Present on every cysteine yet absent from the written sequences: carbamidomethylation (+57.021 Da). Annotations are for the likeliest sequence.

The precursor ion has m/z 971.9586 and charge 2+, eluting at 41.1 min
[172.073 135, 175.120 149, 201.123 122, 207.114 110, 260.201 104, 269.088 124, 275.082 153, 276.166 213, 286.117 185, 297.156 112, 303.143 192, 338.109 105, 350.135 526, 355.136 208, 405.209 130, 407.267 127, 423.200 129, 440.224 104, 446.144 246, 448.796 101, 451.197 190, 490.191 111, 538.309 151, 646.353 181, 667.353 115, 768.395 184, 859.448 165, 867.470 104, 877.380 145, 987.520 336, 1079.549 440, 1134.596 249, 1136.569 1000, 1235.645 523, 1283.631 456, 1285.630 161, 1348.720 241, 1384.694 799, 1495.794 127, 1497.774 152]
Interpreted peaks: 260.201 y2; 407.267 y3; 538.309 y4; 667.353 y5; 768.395 y6; 867.470 y7; 1079.549 y9; 1136.569 y10; 1283.631 y11; 1384.694 y12; 1497.774 y13; 172.073 b2; 286.117 b3; 446.144 b4; 269.088 b3-NH3; 201.123 internal VT; 275.082 internal NC
Peptide call: GNNCITFGPDVTEMFLK
Confidence: 0.99
Calculated monoisotopic mass: 1941.8965 Da | Backbone bonds with an ion: 13 of 16 | Stretches of unproven order: G1-N2, P9-D10, L16-K17

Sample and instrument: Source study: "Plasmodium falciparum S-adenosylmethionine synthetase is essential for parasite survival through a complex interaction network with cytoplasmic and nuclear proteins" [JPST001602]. Conditions of this sample: organism: Plasmodium falciparum; strain: NF54; extract: streptavidin pull-down of biotinylated proteins; method: nanoLC-MS/MS Orbitrap Exploris 480 DDA positive mode. The proteins underwent trypsin digestion. The fragments were produced by HCD.